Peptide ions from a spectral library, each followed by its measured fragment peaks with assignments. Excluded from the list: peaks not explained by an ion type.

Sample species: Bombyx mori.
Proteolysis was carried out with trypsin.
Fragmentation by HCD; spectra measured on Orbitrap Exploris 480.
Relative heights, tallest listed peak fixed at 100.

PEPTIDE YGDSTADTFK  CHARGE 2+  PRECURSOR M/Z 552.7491
941.429(3.5)(y9)  884.407(1.9)(y8)  769.379(3.0)(y7)  682.346(2.3)(y6)  581.297(3.4)(y5)
510.259(3.3)(y4)  395.231(5.9)(y3)  375.154(1.0)(internal DSTA)  336.121(2.9)(b3)  294.183(5.0)(y2)
288.121(2.2)(internal TAD)  221.094(6.8)(b2)  193.098(6.6)(a2)  147.114(6.0)(y1)  136.077(100.0)(Y immonium)
130.087(3.0)(y1-NH3)  129.103(3.9)(y1-H2O)  120.082(2.7)(F immonium)
Reliability: 0.99